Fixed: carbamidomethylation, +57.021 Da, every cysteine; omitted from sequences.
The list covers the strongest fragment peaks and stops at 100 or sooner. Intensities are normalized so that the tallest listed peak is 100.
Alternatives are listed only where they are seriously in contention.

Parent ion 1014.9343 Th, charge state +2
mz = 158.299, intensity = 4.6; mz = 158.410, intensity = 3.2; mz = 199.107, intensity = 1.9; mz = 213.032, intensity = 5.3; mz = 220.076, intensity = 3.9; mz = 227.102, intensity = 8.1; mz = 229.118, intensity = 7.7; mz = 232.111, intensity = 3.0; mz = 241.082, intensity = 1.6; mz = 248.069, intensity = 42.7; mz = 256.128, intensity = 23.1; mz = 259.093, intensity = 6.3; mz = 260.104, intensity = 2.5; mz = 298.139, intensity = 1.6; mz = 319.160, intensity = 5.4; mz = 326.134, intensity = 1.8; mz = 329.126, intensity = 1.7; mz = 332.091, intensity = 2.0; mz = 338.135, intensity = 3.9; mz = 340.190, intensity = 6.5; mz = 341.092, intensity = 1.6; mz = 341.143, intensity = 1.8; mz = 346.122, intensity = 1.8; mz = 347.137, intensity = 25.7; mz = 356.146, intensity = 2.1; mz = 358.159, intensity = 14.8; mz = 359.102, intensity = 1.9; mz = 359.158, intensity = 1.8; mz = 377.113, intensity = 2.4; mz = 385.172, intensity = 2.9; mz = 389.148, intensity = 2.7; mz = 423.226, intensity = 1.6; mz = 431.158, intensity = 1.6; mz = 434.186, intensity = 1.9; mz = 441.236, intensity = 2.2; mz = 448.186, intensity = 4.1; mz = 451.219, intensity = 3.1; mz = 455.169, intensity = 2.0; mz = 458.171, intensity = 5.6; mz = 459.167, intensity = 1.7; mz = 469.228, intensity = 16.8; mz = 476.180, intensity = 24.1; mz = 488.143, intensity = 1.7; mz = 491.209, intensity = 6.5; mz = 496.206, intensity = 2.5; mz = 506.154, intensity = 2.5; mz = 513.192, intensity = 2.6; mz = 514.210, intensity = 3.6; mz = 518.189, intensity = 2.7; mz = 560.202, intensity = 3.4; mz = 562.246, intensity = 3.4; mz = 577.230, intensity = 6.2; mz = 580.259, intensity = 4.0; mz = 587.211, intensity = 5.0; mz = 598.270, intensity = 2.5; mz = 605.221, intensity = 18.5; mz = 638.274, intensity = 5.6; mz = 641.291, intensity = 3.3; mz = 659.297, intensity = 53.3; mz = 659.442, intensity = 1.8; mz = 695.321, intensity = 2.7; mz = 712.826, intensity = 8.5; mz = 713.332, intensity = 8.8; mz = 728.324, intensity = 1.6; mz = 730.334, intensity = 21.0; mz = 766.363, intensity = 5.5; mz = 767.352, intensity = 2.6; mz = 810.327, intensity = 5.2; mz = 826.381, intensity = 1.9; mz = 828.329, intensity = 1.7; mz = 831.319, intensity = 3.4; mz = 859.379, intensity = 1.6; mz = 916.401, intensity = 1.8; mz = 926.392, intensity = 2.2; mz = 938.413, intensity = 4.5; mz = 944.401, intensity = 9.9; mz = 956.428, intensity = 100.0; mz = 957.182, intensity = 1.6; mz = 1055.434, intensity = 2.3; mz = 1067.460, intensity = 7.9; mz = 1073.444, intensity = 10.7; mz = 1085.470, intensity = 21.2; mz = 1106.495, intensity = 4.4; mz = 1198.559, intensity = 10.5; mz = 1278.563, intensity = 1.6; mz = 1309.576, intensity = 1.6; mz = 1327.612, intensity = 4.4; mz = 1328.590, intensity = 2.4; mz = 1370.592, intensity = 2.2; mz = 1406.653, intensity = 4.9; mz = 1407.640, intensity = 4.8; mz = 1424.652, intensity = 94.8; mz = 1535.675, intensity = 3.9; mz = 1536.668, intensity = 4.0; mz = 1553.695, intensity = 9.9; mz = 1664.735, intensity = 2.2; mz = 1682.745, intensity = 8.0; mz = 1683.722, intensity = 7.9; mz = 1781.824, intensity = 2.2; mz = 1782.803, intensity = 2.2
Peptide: SCVEEPELEPEAPAGDGDK
Confidence in the match: 99%
Competing matches: none
Calculated monoisotopic mass: 2027.8630 Da; Matched intensity: 83%; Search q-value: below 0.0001; Measured neutral mass: 2027.854 Da
What each peak is: int(EP-CO) 199.11, a2 220.08, int(EP) 227.10, int(VE) 229.12, int(CV-CO) 232.11, int(EE-H2O) 241.08, b2 248.07, int(EE) 259.09, int(CV) 260.10, int(PEA) 298.14, y3 319.16, b3-H2O 329.13, int(EEP-H2O) 338.14, int(PAGD) 341.14, b3 347.14, int(EEP) 356.15, int(VEE) 358.16, int(CVE) 389.15, y4 434.19, a4 448.19, b4-H2O 458.17, int(EPEL) 469.23, b4 476.18, y5 491.21, int(PAGDGD) 513.19, int(CVEE) 518.19, y6 562.25, a5 577.23, b5-H2O 587.21, b5 605.22, y7-H2O 641.29, y7 659.30, int(PELEPE) 695.32, y14 2+ 712.83, y14 2+ 13C 713.33, y8 730.33, b7 831.32, y9 859.38, a8 916.40, b8-H2O 926.39, y10-H2O 938.41, b8 944.40, y10 956.43, b9-H2O 1055.43, y11-H2O 1067.46, b9 1073.44, y11 1085.47, y12 1198.56, y13-H2O 1309.58, y13 1327.61, b12 1370.59, y14-H2O 1406.65, y14-NH3 1407.64, y14 1424.65, y15-H2O 1535.68, y15-NH3 1536.67, y15 1553.70, y16-H2O 1664.74, y16 1682.75, y17 1781.82

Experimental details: The sample is from Cricetulus griseus. Experimental condition: strain: CHO-K1 (monoclonal antibody producing); material: cells; medium: SFM-II; treatment: temperature shift to 31 °C. Digestion: trypsin. How were the spectra acquired? On Orbitrap Eclipse, using HCD.